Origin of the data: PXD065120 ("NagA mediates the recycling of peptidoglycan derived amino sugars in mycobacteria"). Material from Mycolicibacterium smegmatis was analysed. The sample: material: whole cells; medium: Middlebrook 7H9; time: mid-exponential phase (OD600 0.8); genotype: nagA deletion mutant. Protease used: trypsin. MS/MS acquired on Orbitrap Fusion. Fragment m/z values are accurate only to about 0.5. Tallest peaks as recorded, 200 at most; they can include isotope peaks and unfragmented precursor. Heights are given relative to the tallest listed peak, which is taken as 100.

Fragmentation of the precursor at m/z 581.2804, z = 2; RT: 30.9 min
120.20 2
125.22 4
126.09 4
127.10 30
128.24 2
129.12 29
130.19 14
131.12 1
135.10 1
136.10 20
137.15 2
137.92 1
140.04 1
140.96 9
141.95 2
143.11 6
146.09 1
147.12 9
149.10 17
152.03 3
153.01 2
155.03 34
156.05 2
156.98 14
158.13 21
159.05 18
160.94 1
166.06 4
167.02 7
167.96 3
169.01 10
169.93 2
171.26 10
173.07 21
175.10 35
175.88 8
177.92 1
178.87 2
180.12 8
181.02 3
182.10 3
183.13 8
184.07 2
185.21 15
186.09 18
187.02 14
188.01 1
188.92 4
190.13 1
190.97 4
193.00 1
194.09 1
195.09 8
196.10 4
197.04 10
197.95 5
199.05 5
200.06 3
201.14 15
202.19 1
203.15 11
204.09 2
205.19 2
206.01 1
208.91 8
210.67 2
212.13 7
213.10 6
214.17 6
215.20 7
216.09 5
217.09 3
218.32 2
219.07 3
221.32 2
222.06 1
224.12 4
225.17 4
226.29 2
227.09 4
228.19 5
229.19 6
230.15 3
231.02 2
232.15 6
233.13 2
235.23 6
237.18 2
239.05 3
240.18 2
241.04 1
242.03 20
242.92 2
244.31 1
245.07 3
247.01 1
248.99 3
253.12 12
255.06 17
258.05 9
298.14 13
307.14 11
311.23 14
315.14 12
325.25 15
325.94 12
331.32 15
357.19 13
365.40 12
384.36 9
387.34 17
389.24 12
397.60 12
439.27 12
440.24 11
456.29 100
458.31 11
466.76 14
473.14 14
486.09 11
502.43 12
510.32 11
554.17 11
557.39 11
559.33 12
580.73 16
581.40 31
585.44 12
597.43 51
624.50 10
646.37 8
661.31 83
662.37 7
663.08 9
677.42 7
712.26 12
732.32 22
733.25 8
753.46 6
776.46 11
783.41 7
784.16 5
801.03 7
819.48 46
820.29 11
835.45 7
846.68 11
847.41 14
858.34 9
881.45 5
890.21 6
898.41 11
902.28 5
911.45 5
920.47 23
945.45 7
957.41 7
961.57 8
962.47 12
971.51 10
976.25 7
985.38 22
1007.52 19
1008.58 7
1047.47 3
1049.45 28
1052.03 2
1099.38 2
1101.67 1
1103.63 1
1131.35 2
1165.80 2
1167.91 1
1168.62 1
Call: GPSTSFEPPSR (0.99)
Molecular formula: C50H76N14O18
Mass error: +0.0 ppm
Backbone bonds with an ion: 7 of 10
From protein: MaoC-like dehydratase (MSMEI_5782, I7FLM5)
Measured neutral mass: 1160.546 Da
Residues the ladder does not order: G1-P2, P8-S10
Fragment matches: 175.10 [y1] | 456.29 [y4] | 585.44 [y5] | 732.32 [y6] | 819.48 [y7] | 920.47 [y8] | 1007.52 [y9] | 155.03 [b2] | 242.03 [b3] | 158.13 [y1-NH3] | 439.27 [y4-NH3] | 224.12 [b3-H2O] | 325.25 [b4-H2O] | 559.33 [b6-H2O] | 127.10 [a2] | 214.17 [a3] | 315.14 [a4] | 120.20 [immonium F] | 733.25 [y6 13C] | 820.29 [y7 13C] | 1008.58 [y9 13C]